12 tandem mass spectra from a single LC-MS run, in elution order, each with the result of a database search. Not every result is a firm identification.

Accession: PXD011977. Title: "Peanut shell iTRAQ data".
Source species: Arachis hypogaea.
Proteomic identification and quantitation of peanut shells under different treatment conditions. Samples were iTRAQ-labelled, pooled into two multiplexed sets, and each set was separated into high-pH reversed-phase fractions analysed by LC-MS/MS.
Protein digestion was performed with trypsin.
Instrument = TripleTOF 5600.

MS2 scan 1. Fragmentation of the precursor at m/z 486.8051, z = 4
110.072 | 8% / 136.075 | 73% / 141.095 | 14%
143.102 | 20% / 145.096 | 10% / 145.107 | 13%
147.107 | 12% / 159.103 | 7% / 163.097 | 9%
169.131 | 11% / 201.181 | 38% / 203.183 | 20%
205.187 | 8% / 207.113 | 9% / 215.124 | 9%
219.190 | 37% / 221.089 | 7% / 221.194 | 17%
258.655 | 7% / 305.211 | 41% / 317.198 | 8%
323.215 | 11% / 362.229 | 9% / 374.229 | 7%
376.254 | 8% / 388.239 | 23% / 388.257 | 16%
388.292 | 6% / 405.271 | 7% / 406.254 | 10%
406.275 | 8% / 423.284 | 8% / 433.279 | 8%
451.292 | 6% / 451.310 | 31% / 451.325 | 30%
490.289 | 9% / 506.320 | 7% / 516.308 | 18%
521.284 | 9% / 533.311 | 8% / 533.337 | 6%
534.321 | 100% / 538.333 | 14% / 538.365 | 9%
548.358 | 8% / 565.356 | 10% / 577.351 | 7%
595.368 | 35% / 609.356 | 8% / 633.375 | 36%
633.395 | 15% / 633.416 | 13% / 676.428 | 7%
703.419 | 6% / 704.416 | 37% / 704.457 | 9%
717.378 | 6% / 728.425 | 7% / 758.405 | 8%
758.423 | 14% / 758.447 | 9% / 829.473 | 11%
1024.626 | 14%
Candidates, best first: unknown

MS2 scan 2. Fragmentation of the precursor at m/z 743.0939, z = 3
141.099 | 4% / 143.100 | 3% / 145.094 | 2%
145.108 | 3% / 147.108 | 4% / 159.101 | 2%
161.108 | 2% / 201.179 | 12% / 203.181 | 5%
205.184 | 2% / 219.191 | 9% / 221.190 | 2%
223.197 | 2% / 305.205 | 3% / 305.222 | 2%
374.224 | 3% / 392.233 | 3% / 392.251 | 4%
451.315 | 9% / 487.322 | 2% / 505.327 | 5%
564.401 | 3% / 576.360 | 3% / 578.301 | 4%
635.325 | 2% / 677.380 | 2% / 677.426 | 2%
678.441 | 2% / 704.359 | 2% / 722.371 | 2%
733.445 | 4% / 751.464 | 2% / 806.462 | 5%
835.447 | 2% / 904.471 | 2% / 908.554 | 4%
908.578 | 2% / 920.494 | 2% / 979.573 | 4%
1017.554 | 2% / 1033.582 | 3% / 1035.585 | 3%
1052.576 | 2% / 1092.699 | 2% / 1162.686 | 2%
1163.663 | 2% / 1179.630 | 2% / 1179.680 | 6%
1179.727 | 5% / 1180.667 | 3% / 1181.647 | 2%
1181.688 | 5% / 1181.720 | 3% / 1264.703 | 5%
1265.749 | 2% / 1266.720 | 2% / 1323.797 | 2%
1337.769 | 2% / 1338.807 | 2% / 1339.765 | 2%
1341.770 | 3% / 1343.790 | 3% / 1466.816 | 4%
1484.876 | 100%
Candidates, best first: {"(itraq8)-SALTEARQREESLK(itraq8) with an M+1 precursor": 0.75}
Peak labels: y(1) 451.315; b(5) 806.462; b(1) 392.251; b(3) 576.360; b(7) 1033.582; y(2) 564.401; b(4) 677.426

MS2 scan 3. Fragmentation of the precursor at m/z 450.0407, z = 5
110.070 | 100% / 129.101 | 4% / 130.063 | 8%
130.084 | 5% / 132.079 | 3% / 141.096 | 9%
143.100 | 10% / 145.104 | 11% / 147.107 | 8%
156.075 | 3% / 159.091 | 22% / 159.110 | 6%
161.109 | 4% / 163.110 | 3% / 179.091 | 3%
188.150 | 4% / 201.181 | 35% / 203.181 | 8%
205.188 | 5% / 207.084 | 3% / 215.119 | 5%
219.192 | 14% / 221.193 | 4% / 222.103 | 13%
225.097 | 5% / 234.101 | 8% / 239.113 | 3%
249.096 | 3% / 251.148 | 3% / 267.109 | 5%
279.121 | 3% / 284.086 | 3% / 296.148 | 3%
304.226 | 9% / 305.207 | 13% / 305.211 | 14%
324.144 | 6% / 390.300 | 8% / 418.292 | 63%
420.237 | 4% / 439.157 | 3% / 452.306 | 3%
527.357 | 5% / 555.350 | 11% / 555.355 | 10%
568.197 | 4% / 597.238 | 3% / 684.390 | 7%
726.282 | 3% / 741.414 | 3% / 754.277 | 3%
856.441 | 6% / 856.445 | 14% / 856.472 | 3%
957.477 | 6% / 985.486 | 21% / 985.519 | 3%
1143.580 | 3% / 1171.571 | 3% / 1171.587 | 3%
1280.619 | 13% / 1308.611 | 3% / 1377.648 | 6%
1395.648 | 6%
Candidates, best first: {"(itraq8)-LHEGDEWHSVGGSVK(itraq8) with an M+1 precursor": 0.99}
Formula: C85[13C]14H153N27[15N]2O30
Monoisotopic mass: 2244.1749 Da
Bonds covered: 9 of 14
Peak labels: imm(H) 110.070; b(1) 418.292; imm(W) 159.091; b(6) 985.486; b(5) 856.445; tag ion 305.211; a(8) 1280.619; b(2) 555.355; a(1) 390.300; b(3) 684.390; b(9) 1395.648; WH internal 324.144; b(9)-H2O 1377.648; HS internal 225.097; HE internal 267.109; a(2) 527.357; b(7) 1171.571; HEGD internal 439.157; b(8) 1308.611; b(4) 741.414; HE-H2O internal 249.096; HE-CO internal 239.113; WH-CO internal 296.148

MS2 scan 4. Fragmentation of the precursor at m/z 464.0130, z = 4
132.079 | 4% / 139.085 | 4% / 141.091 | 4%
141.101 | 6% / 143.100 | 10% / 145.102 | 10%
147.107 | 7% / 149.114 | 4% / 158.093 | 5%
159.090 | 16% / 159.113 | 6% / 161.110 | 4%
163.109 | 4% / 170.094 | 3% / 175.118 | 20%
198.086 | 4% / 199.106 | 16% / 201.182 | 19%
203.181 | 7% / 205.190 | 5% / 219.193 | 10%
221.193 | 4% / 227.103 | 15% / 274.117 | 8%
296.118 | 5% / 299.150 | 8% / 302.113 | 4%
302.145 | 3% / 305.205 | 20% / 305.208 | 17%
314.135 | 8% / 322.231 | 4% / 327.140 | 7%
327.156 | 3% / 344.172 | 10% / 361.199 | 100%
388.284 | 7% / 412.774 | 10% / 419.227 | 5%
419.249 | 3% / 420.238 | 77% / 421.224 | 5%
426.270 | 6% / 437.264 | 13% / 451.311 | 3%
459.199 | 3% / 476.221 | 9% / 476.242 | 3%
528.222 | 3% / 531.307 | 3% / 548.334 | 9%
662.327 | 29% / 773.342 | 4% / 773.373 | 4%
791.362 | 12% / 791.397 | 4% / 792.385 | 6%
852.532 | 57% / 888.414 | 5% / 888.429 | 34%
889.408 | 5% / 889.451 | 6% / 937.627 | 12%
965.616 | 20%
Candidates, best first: {"(itraq8)-DK(itraq8)LPESVDWR": 0.99}
Formula: C69[13C]14H133N21[15N]2O24
Monoisotopic mass: 1852.0304 Da
Bonds covered: 8 of 9
Peak labels: y(2) 361.199; b(1) 420.238; b(2) 852.532; y(5) 662.327; y(1) 175.118; b(3) 965.616; tag ion 305.208; imm(W) 159.090; PE-CO internal 199.106; PE internal 227.103; y(6) 791.362; a(3) 937.627; y(2)-NH3 344.172; y(3) 476.221; DW-CO internal 274.117; PES internal 314.135; y(1)-NH3 158.093; y(7) 888.414; DW internal 302.113; y(3)-NH3 459.199; PESVD internal 528.222

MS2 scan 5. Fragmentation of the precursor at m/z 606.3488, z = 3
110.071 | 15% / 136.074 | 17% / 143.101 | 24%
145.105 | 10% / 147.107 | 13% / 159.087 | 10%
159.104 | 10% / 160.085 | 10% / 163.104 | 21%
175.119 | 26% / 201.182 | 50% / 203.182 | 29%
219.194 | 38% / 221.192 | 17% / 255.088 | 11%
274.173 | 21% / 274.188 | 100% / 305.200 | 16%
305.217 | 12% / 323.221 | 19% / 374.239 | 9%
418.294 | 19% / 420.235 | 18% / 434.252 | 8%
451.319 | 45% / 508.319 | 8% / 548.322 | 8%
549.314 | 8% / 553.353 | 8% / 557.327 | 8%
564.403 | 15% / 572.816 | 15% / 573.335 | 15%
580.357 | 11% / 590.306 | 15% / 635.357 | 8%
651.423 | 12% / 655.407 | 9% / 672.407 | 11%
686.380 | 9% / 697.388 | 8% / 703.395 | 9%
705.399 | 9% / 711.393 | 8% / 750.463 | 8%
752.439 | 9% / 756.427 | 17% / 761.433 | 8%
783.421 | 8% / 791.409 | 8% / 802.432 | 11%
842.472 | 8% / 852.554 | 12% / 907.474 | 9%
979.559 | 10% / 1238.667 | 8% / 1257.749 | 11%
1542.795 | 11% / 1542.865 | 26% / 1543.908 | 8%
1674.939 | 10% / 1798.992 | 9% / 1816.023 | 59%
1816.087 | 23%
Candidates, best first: {"(itraq8)-DK(itraq8)YELIGDVR with an M+1 precursor": 0.95}
Formula: C67[13C]14H134N20[15N]2O24
Monoisotopic mass: 1815.0352 Da
Bonds covered: 6 of 9
Taxon: Arachis hypogaea
Peak labels: y(2) 274.188; y(1) 175.119; b(8) 1542.865; b(1) 420.235; imm(Y) 136.074; b(4)²⁺ 572.816; b(2) 852.554; y(6) 672.407; b(5) 1257.749; y(7)-H2O 783.421

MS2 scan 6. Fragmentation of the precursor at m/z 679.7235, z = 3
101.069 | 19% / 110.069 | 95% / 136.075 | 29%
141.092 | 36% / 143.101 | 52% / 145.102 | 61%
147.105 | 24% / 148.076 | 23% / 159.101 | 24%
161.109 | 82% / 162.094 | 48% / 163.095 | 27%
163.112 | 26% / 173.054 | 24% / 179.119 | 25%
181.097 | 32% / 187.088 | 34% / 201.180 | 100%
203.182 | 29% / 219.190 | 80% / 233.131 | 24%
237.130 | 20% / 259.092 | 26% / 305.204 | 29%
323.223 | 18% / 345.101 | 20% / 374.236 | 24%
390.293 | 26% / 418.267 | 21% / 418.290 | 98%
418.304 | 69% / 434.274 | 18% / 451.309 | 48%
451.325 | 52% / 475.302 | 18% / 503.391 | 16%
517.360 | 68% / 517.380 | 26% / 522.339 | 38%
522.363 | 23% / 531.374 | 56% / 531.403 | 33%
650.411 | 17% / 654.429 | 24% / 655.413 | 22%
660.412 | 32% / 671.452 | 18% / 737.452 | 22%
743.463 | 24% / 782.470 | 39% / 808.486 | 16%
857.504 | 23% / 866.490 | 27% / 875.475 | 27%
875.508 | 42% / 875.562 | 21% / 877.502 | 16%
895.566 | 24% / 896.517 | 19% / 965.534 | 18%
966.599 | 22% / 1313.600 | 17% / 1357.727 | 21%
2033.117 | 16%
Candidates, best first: {"(itraq8)-LVHQLAESTDADK(itraq8) with an M+2 precursor": 0.99}
Formula: C74[13C]14H147N23[15N]2O29
Monoisotopic mass: 2034.1207 Da
Bonds covered: 7 of 12
Peak labels: b(1) 418.290; imm(H) 110.069; b(2) 517.360; y(1) 451.325; b(4) 782.470; a(1) 390.293; b(3) 654.429; b(5) 895.566; b(6) 966.599; imm(Q) 101.069

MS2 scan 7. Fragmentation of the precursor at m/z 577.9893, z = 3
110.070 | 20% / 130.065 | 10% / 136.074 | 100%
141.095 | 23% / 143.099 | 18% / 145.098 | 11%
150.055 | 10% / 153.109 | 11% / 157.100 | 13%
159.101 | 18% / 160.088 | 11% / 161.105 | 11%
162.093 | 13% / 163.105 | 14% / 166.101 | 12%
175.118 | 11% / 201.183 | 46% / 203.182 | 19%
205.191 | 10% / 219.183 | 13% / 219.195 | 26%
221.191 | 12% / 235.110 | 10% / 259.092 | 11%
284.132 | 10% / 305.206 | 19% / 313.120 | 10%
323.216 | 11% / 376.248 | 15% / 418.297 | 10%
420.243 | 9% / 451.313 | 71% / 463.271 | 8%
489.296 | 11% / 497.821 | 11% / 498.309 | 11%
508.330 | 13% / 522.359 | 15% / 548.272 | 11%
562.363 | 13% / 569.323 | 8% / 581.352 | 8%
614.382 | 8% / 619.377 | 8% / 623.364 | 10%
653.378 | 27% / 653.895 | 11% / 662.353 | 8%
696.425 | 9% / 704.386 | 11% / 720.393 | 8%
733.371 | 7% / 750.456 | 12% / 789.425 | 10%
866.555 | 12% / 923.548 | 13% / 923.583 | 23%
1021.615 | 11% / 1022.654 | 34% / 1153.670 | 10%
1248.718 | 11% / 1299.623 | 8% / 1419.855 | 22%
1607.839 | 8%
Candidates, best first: {"(itraq8)-K(itraq8)EGVPEGLYM with an M+1 precursor": 0.65}
Peak labels: imm(Y) 136.074; b(4) 1022.654; b(7)²⁺ 653.378; b(3) 923.583; b(2) 866.555; b(6) 1248.718; y(2) 313.120

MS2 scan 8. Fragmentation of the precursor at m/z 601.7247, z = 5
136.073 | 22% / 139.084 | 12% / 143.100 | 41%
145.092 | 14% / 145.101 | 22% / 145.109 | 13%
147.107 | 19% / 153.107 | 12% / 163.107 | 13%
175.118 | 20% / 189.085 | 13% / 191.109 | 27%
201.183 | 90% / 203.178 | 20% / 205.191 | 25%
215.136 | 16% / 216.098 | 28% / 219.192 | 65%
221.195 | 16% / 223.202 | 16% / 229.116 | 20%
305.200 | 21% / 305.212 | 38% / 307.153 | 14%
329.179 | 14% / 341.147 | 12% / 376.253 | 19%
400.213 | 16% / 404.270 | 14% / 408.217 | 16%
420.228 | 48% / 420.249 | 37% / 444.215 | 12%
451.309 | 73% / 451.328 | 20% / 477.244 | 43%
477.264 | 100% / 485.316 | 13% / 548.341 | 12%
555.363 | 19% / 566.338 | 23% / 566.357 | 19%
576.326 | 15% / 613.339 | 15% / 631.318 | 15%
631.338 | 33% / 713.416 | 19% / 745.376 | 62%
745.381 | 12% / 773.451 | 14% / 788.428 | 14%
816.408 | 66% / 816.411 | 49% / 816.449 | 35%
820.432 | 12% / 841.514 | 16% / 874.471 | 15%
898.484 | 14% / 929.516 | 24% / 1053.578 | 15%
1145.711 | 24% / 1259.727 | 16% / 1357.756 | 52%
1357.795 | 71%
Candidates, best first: {"(itraq8)-N(deam)GPGNALTNLDSSTPDK(itraq8)FDK(itraq8)": 0.95}
Formula: C109[13C]21H210N33[15N]3O44
Monoisotopic mass: 3003.5917 Da
Bonds covered: 11 of 19
Taxon: Arachis hypogaea
Peak labels: b(2) 477.264; y(6) 1357.795; b(5) 745.376; b(6) 816.411; tag ion 305.212; b(4) 631.338; y(4) 1145.711; b(7) 929.516; y(2) 566.338; y(3) 713.416; y(10)²⁺ 874.471; y(8)²⁺ 773.451; LTN internal 329.179; y(2)-H2O 548.341

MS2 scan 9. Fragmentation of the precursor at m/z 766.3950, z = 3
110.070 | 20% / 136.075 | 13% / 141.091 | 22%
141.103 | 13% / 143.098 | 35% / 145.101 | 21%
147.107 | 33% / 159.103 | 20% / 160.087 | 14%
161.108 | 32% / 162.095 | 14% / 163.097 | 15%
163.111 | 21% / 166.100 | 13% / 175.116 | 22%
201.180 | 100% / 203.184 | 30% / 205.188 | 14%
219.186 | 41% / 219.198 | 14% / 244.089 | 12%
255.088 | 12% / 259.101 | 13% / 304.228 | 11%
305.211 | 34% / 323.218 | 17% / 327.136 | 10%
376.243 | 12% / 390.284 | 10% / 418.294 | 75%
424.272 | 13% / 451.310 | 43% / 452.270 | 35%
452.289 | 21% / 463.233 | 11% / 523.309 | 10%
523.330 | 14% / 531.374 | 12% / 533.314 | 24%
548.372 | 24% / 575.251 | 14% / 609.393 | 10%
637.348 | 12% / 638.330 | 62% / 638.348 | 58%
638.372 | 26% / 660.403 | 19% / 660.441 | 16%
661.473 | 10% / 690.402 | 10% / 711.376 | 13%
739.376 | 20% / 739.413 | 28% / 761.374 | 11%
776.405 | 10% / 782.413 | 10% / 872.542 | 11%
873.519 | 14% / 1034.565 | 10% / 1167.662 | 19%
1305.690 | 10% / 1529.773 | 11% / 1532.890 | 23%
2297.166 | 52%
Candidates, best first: {"(itraq8)-IN(deam)QDTDRDFFMSAK(itraq8)": 0.65}
Peak labels: b(1) 418.294; precursor 2297.166; y(1) 451.310; tag ion 305.211; b(2) 533.314; y(10)²⁺ 761.374; y(8) 1305.690; y(6) 1034.565; y(3) 609.393; b(4) 776.405

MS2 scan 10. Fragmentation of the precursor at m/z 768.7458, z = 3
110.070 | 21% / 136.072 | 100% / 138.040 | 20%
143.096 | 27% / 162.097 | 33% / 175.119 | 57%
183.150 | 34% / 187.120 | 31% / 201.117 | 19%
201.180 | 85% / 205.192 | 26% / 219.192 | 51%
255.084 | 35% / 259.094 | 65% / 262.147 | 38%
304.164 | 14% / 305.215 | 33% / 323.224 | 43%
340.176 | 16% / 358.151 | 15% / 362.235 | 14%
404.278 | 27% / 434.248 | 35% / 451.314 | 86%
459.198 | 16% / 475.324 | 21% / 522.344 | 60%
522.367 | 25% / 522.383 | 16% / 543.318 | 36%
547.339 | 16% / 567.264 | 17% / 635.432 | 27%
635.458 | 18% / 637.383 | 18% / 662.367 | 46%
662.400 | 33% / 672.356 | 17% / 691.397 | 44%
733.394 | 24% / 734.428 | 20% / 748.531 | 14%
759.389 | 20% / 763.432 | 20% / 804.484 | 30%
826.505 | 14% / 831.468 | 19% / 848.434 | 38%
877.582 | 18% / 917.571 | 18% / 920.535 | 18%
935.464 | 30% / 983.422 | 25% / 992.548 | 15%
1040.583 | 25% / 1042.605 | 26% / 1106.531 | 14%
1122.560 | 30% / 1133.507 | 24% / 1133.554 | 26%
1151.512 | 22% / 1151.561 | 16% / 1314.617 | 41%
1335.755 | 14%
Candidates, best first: {"(itraq8)-ELDAN(deam)SESYIELLAK(itraq8)": 0.99}
Formula: C88[13C]14H166N22[15N]2O35
Monoisotopic mass: 2303.2358 Da
Bonds covered: 11 of 14
Taxon: Arachis hypogaea
Peak labels: y(1) 451.314; b(3) 662.367; b(9) 1314.617; b(5) 848.434; b(1) 434.248; tag ion 305.215; b(6) 935.464; y(3) 635.432; b(4) 733.394; b(8)-H2O 1133.507; y(5) 877.582; b(2) 547.339; y(4) 748.531

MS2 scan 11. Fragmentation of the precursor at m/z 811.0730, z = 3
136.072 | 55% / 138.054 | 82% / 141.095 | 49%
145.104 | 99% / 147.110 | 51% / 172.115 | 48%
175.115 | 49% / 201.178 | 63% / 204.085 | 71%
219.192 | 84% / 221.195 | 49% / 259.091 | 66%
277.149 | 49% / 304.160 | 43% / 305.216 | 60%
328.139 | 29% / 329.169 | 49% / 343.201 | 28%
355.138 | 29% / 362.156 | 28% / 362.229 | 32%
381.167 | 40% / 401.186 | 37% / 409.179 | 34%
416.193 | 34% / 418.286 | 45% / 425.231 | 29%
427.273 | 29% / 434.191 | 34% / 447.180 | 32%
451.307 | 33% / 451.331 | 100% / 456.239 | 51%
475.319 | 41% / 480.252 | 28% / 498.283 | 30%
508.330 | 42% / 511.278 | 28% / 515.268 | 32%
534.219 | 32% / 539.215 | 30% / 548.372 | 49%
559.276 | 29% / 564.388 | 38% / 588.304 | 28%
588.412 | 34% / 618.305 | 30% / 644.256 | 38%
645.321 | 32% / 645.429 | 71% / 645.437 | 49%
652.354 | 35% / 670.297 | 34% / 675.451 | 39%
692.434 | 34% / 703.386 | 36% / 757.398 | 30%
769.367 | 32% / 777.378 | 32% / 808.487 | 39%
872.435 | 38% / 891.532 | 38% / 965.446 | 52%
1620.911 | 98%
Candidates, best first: none found

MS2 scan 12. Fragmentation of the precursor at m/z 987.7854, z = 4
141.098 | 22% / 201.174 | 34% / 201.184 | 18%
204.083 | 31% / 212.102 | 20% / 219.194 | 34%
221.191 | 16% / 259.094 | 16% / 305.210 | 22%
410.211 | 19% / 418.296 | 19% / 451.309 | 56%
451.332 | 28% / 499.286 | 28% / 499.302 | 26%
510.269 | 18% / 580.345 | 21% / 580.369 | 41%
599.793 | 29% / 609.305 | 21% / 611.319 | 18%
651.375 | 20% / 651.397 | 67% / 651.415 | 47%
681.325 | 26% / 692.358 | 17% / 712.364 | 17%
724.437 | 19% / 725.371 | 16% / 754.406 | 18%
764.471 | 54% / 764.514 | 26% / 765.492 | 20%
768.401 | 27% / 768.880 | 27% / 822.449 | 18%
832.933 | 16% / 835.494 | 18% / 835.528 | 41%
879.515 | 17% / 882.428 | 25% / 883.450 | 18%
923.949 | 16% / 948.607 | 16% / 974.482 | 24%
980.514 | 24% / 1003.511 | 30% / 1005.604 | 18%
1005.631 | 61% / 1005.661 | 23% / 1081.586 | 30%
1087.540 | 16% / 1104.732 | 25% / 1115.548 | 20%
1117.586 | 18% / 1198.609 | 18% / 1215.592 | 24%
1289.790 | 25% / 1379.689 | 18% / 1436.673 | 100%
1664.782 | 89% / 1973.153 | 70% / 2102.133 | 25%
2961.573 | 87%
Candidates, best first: {"(itraq8)-GHPENFETYGVEVTTGPLGQGIANAVGLALAEK(itraq8)": 0.90}
Formula: C162[13C]14H279N45[15N]2O55
Monoisotopic mass: 3947.0890 Da
Bonds covered: 12 of 32
Peak labels: b(10) 1436.673; b(12) 1664.782; y(3) 651.397; y(7) 1005.631; y(4) 764.471; y(5) 835.528; y(2) 580.369; b(8)-H2O²⁺ 599.793; b(2) 499.286; b(9)-H2O²⁺ 681.325; y(10) 1289.790; b(13)²⁺ 882.428; b(15)-H2O²⁺ 974.482; tag ion 305.210; b(7) 1115.548; y(6) 948.607; b(14)-H2O²⁺ 923.949